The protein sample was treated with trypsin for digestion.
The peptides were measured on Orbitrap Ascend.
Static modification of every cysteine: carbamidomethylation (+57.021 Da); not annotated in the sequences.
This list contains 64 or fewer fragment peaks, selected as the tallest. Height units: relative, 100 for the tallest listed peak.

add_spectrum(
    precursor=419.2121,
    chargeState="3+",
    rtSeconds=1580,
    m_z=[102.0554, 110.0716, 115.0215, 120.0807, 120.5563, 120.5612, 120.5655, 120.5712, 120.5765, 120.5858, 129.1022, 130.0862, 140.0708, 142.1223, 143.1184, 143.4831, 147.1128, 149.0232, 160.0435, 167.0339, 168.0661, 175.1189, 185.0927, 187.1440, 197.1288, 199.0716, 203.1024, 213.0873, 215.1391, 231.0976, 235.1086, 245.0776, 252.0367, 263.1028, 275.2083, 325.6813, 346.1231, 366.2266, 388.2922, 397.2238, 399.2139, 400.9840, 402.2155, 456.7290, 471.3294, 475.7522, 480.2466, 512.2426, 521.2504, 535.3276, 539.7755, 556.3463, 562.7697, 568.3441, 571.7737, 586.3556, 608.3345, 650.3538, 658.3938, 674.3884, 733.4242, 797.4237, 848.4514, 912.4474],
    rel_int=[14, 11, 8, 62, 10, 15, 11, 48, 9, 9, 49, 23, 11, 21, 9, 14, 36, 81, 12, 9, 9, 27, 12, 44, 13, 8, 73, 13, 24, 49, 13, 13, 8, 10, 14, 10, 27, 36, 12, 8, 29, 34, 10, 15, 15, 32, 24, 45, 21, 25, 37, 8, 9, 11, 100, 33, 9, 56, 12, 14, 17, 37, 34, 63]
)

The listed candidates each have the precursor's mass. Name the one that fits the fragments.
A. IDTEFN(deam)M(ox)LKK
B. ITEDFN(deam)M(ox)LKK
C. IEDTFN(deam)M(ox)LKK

The answer is B.

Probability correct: 0.99
What each peak is: {"imm E": 102.06, "imm F": 120.08, "y1-H2O+": 129.10, "y1-NH3+": 130.09, "y1+": 147.11, "a2+": 187.14, "b2-H2O+": 197.13, "int. TE-CO": 203.10, "int. TE-H2O": 213.09, "b2+": 215.14, "int. TE": 231.10, "int. DF-CO": 235.11, "int. ED": 245.08, "int. DF": 263.10, "y2+": 275.21, "y5++": 325.68, "int. TED": 346.12, "y3+": 388.29, "y6++": 399.21, "y7++": 456.73, "y4-CH4SO+": 471.33, "y8-H2O++": 512.24, "y8++": 521.25, "y4+": 535.33, "y9-CH4SO++": 539.78, "y9-H2O++": 562.77, "y9++": 571.77, "y5-CH4SO+": 586.36, "y5+": 650.35, "y6-CH4SO+": 733.42, "y6+": 797.42, "y7-CH4SO+": 848.45, "y7+": 912.45}